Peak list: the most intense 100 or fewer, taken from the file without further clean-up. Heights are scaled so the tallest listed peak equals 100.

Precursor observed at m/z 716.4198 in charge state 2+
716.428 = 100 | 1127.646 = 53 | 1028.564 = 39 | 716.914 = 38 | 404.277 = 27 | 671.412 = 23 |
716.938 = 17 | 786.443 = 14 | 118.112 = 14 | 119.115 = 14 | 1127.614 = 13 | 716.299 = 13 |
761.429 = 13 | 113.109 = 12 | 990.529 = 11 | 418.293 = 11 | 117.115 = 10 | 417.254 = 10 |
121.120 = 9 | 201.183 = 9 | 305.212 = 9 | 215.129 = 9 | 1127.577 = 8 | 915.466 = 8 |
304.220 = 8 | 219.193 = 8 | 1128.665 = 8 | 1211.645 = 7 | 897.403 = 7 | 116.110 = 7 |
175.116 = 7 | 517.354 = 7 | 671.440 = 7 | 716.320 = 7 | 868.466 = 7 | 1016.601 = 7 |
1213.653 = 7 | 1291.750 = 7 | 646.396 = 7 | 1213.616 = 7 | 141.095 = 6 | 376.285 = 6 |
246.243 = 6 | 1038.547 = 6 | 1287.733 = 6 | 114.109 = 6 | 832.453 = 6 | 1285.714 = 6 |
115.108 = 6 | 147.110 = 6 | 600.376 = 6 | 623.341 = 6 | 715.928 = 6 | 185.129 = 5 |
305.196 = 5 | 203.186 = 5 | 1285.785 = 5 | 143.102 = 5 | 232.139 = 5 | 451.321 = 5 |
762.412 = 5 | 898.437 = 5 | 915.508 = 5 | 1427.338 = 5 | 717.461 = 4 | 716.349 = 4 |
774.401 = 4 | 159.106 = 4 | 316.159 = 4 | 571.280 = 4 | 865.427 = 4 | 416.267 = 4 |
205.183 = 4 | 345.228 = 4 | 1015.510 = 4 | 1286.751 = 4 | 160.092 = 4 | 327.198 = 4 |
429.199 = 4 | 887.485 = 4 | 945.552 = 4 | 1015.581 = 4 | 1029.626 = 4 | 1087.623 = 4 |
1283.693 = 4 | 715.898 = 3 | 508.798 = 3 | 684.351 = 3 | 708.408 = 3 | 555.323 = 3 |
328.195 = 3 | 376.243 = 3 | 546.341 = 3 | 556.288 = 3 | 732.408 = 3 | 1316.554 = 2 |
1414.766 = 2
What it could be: {"(+304.21)-VLEDALAAIGR": "high"}
Elemental formula: C56[13C]7H110N17[15N]O19
Monoisotopic mass: 1430.8400 Da
Mass error: -10.4 ppm
Share of listed intensity explained: 33%
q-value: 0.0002
Organism: Mus musculus
Observed mass: 1430.825 Da
Peak labels: 113.109 -> reporter ion, 114.109 -> reporter ion, 115.108 -> reporter ion, 116.110 -> reporter ion, 117.115 -> reporter ion, 118.112 -> reporter ion, 119.115 -> reporter ion, 121.120 -> reporter ion, 175.116 -> y1, 232.139 -> y2, 305.212 -> tag ion, 327.198 -> ALAA internal, 328.195 -> y3-NH3, 345.228 -> y3, 376.285 -> a1, 404.277 -> b1, 416.267 -> y4, 517.354 -> b2, 600.376 -> y6, 646.396 -> b3, 671.412 -> y7, 761.429 -> b4, 786.443 -> y8, 832.453 -> b5, 915.466 -> y9, 945.552 -> b6, 1016.601 -> b7, 1028.564 -> y10, 1087.623 -> b8

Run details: This one is from Mus musculus. Sample details: material: cultured fibroblast cells; time: 24 h treatment; medium: DMEM with 10% fetal bovine serum; mixed in run: normal NIH-3T3 and Ras-transformed NIH-3T3 cells treated with vehicle (DMSO), geldanamycin, PU-H71 or pochoxime A. For digestion, trypsin was used. Which instrument? TripleTOF 5600.